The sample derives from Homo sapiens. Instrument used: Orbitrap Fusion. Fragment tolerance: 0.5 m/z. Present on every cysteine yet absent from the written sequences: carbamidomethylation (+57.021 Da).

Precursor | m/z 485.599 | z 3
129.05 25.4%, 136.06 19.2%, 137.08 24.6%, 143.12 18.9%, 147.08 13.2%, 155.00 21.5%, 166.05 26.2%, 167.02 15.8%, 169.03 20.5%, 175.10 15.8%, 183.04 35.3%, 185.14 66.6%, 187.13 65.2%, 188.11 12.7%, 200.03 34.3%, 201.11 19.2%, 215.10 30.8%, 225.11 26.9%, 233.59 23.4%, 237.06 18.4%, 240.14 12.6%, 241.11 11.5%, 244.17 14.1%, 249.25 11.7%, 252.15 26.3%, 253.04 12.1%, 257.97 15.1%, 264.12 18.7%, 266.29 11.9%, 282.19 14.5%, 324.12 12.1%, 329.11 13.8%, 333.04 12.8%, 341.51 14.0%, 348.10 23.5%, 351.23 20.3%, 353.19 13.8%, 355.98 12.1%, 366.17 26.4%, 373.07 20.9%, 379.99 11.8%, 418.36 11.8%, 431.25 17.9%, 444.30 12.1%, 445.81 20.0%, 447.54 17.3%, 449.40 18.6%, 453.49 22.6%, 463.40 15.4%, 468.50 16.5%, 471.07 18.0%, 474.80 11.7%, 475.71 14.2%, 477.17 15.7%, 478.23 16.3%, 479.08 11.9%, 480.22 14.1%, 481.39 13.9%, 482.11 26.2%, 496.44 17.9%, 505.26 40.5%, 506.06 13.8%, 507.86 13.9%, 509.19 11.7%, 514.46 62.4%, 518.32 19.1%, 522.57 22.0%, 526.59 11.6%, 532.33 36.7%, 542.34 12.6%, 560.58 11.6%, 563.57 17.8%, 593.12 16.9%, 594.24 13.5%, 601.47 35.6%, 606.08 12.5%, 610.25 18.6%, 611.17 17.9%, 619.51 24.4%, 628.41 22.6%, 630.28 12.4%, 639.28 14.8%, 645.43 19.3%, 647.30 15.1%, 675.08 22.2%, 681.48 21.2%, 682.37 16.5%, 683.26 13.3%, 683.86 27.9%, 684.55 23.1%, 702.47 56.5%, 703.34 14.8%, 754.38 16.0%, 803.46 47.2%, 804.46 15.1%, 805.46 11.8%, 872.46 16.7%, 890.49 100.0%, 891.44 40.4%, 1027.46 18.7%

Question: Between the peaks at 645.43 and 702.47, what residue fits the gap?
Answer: Spacing 57.04 -> glycine (G), residue mass 57.02.

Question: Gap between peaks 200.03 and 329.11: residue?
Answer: A residue mass of 129.04, that of glutamate (E), matches the observed gap of 129.08.

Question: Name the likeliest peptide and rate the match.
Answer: AQEVHSTGINR[Label:13C(6)15N(4)]PK[Label:13C(6)15N(2)] [0.99]

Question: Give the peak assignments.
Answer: 890.49 [y8+] | 514.46 [y9++] | 702.47 [y6+] | 803.46 [y7+] | 891.44 [y8+ iso1] | 532.33 [y4+] | 183.04 [b2-NH3+] | 200.03 [b2+] | 252.15 [y2+] | 137.08 [y1-H2O+] | 628.41 [y11++ or y5-NH3+] | 445.81 [y8++] | 645.43 [y5+] | 1027.46 [y9+] | 804.46 [y7+ iso1] | 703.34 [y6+ iso1] | 329.11 [b3+] | 418.36 [y3+]

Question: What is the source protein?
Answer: Retinoblastoma-like protein 1 (RBL1, P28749), residues 771 to 783.

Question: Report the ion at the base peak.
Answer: The peak at m/z 890.49 is assigned to y8+, which represents the last 8 residues (STGINRPK), charge 1+.

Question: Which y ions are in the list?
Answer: y2, y3, y4, y5, y6, y7, y8 and y9.

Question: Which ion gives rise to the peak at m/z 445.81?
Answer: Peak at m/z 445.81, assigned y8++: the last 8 residues (STGINRPK), charge 2+.